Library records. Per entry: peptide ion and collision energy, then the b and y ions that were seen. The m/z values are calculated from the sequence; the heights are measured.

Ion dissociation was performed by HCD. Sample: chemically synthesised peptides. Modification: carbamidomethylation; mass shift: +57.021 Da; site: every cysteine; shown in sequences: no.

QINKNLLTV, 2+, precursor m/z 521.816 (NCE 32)
118.09: 0.19 y1
219.13: 1.00 y2
242.15: 0.08 b2
332.22: 0.02 y3
356.19: 0.04 b3
463.28: 0.04 b8++
484.29: 0.04 b4
598.33: 0.09 b5
687.44: 0.02 y6
711.41: 0.25 b6
801.48: 0.12 y7
824.50: 0.11 b7
914.57: 0.02 y8
925.55: 0.02 b8

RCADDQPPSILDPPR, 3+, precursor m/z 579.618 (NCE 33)
175.12: 0.10 y1
185.12: 0.02 y3++
272.17: 0.02 y2
309.62: 0.03 b5++
317.14: 0.02 b2
369.22: 1.00 y3
373.65: 0.02 b6++
388.18: 0.04 b3
422.17: 0.02 b7++
447.76: 0.04 y8++
484.25: 0.05 y4
496.28: 0.19 y9++
503.20: 0.09 b4
597.34: 0.07 y5
618.23: 0.41 b5
710.42: 0.04 y6
746.29: 0.62 b6
797.45: 0.07 y7
894.50: 0.22 y8
991.56: 0.04 y9
1027.43: 0.02 b9
1140.51: 0.01 b10

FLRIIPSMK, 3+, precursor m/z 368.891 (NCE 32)
147.11: 0.34 y1
209.13: 0.09 b3++
231.62: 0.14 y4++
261.16: 0.04 b2
265.68: 0.03 b4++
278.15: 0.30 y2
365.19: 0.35 y3
417.26: 1.00 b3
422.76: 0.02 y7++
462.24: 0.50 y4
479.30: 0.05 y8++
530.34: 0.41 b4
643.43: 0.08 b5

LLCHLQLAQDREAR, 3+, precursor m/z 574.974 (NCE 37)
175.12: 0.21 y1
227.18: 0.12 b2
246.16: 0.39 y2
266.15: 0.12 y4++
375.20: 0.08 y3
387.21: 0.07 b3
423.21: 0.08 y7++
479.76: 0.14 y8++
524.26: 0.05 b4
531.30: 0.17 y4
543.79: 0.49 y9++
600.33: 1.00 y10++
637.35: 0.02 b5
646.33: 0.01 y5
668.86: 0.72 y11++
748.87: 0.78 y12++
765.41: 0.03 b6
805.41: 0.13 y13++
845.42: 0.02 y7
958.51: 0.02 y8
1086.57: 0.02 y9

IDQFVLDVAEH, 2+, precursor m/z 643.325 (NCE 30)
156.08: 0.41 y1
229.12: 0.33 b2
285.12: 0.18 y2
356.16: 0.33 y3
357.18: 0.68 b3
455.22: 0.23 y4
504.25: 0.20 b4
529.27: 0.04 y9++
570.25: 0.46 y5
603.31: 0.12 b5
683.34: 1.00 y6
782.40: 0.74 y7
929.47: 0.58 y8
930.49: 0.21 b8
1057.53: 0.07 y9
1172.56: 0.18 y10

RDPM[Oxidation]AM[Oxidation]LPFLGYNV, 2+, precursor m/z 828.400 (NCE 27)
118.09: 0.01 y1
232.13: 0.77 y2
272.14: 0.15 b2
395.19: 0.16 y3
424.19: 0.14 b7++
452.21: 0.14 y4
472.72: 0.23 b8++
516.22: 0.07 b4
546.25: 0.38 b9++
565.30: 0.20 y5
587.26: 0.09 b5
602.80: 0.42 b10++
631.31: 0.69 b11++
712.37: 0.03 y6
712.84: 0.22 b12++
734.30: 0.24 b6
769.86: 0.11 b13++
809.42: 0.44 y7
847.38: 1.00 b7
922.50: 0.07 y8
944.43: 0.03 b8
1069.54: 0.01 y9
1091.50: 0.64 b9
1140.58: 0.17 y10
1204.59: 0.65 b10
1261.61: 0.48 b11
1384.66: 0.02 y12
1424.67: 0.29 b12

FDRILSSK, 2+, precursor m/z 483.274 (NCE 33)
147.11: 1.00 y1
234.14: 0.60 y2
263.10: 0.07 b2
321.18: 0.40 y3
352.23: 0.29 y6++
366.71: 0.04 b6++
409.74: 0.10 y7++
419.20: 0.49 b3
434.26: 0.11 y4
532.29: 0.30 b4
547.34: 0.09 y5
645.37: 0.61 b5
703.45: 0.10 y6
732.40: 0.69 b6
818.47: 0.17 y7
819.44: 0.52 b7

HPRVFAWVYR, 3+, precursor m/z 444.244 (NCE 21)
175.12: 0.02 y1
312.17: 0.02 y4++
319.18: 0.03 b5++
338.18: 0.03 y2
354.70: 0.05 b6++
437.25: 0.07 y3
447.74: 0.04 b7++
497.27: 0.02 b8++
597.33: 1.00 y9++
623.33: 0.05 y4
694.37: 0.02 y5
708.39: 0.03 b6

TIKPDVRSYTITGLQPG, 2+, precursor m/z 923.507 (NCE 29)
173.09: 0.99 y2
215.14: 0.14 b2
301.15: 0.13 y3
343.23: 0.03 b3
555.31: 0.06 b5
581.32: 0.09 b10++
637.86: 0.06 b11++
688.38: 0.11 b12++
716.89: 0.39 b13++
773.44: 0.38 b14++
816.44: 0.12 y15++
837.46: 1.00 b15++
885.99: 0.05 b16++
1060.58: 0.07 b9
1161.63: 0.06 b10
1274.71: 0.16 b11
1291.70: 0.15 y12
1375.76: 0.09 b12
1432.78: 0.11 b13
1503.78: 0.43 y14
1545.86: 0.41 b14
1673.92: 0.45 b15

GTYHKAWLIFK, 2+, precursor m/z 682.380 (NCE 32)
147.11: 0.49 y1
159.08: 0.04 b2
294.18: 1.00 y2
407.27: 0.19 y3
422.71: 0.04 b7++
459.20: 0.22 b4
479.25: 0.16 b8++
520.35: 0.10 y4
521.81: 0.39 y8++
535.79: 0.06 b9++
587.29: 0.16 b5
603.35: 0.11 y9++
609.33: 0.04 b10++
653.87: 0.03 y10++
658.33: 0.16 b6
706.43: 0.10 y5
777.47: 0.30 y6
844.41: 0.13 b7
905.56: 0.29 y7
957.49: 0.27 b8
1042.62: 0.14 y8
1070.58: 0.25 b9
1205.68: 0.02 y9
1217.65: 0.04 b10

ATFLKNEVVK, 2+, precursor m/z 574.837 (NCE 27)
147.11: 0.45 y1
173.09: 0.18 b2
246.18: 0.29 y2
320.16: 0.20 b3
345.25: 0.08 y3
358.72: 0.02 y6++
402.72: 0.04 b7++
415.26: 0.08 y7++
433.24: 0.11 b4
452.25: 0.03 b8++
474.29: 0.03 y4
488.79: 1.00 y8++
539.32: 0.43 y9++
561.34: 0.02 b5
588.34: 0.31 y5
675.38: 0.03 b6
716.43: 0.49 y6
804.43: 0.15 b7
829.51: 0.33 y7
903.49: 0.23 b8
976.58: 0.25 y8
1002.56: 0.15 b9
1077.63: 0.01 y9

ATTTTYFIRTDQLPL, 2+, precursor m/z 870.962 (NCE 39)
173.09: 0.07 b2
229.15: 1.00 y2
274.14: 0.01 b3
342.24: 0.02 y3
633.35: 0.06 y10++
842.47: 0.05 y7
955.56: 0.04 y8
1055.55: 0.02 b9
1102.63: 0.07 y9
1265.69: 0.06 y10
1271.63: 0.22 b11
1366.74: 0.04 y11
1399.69: 0.08 b12
1467.78: 0.03 y12
1512.77: 0.01 b13

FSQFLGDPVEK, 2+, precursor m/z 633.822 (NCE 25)
147.11: 0.06 y1
235.11: 0.13 b2
276.16: 0.07 y2
363.17: 0.29 b3
379.21: 0.04 y7++
472.28: 0.54 y4
510.23: 0.19 b4
516.77: 0.14 y9++
560.29: 0.05 y10++
587.30: 0.10 y5
623.32: 0.12 b5
644.33: 1.00 y6
680.34: 0.01 b6
757.41: 0.59 y7
795.37: 0.04 b7
904.48: 0.66 y8
991.49: 0.02 b9
1032.54: 0.10 y9
1119.57: 0.08 y10